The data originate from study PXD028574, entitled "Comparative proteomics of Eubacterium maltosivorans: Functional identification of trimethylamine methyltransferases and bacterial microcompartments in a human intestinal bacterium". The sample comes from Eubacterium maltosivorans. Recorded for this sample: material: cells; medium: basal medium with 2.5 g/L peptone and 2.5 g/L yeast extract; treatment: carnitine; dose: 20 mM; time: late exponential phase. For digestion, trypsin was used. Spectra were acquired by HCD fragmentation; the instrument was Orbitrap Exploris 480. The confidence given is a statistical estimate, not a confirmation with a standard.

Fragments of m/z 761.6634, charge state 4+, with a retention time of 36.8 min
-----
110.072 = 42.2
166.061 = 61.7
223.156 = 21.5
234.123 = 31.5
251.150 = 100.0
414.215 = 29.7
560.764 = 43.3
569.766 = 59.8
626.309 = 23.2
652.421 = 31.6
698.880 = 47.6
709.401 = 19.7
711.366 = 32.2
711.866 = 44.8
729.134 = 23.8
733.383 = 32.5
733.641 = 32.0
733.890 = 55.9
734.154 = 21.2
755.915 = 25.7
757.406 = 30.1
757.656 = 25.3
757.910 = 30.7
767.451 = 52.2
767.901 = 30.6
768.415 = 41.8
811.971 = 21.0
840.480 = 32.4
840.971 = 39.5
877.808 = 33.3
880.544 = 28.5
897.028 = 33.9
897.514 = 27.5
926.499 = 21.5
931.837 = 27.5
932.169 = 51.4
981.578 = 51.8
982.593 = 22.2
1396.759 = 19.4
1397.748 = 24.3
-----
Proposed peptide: IHYSQGVDHTILGLIGETQTIDVHKLR
Reliability: 0.90
Matched intensity: 64%
Backbone bonds with an ion: 12 of 26
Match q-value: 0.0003
Source protein: 3-deoxy-7-phosphoheptulonate synthase (aroF, A0A4P9C9W5)
Location: 28-54
Taxon: Eubacterium maltosivorans
Measured neutral mass: 3042.624 Da
Order not fixed by the main ion series: I1-H2, S4-T10, G16-Q19, V23-R27
Ions assigned: Imm-H (110.072) | a2 (223.156) | b2 (251.150) | b3 (414.215) | b10-18^2+ (560.764) | b10^2+ (569.766) | b11^2+ (626.309) | y5 (652.421) | y12^2+ (698.880) | b13^2+ (711.366) | b13^2+ iso1 (711.866) | prec-17^4+ (757.406) | prec-17^4+ iso1 (757.656) | prec-17^4+ iso2 (757.910) | y6 (767.451) | b14^2+ (767.901) | y14^2+ (811.971) | y15^2+ (840.480) | y7 (880.544) | y16^2+ (897.028) | y25^3+ (931.837) | y25^3+ iso1 (932.169) | y8 (981.578) | y12 (1396.759)